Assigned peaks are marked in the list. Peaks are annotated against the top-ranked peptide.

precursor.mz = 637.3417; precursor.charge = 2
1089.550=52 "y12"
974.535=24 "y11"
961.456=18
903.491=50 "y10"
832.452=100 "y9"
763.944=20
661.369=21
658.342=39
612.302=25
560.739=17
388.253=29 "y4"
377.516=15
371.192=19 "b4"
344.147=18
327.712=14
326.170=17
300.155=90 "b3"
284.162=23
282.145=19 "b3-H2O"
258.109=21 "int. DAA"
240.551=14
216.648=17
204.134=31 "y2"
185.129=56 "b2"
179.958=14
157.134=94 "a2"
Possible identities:
1. ALDAAGNTTAAIGK - 0.90
Calculated monoisotopic mass: 1272.6674 Da | Explained intensity: 68% | Backbone bonds with an ion: 6 of 13 | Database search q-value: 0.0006 | Neutral mass: 1272.669 Da | Specificity: one end was not made by the enzyme

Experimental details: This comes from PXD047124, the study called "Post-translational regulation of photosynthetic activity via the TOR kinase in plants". The sample was obtained from Nicotiana benthamiana. Protein cleavage by trypsin. Data were collected with HCD fragmentation on Q Exactive.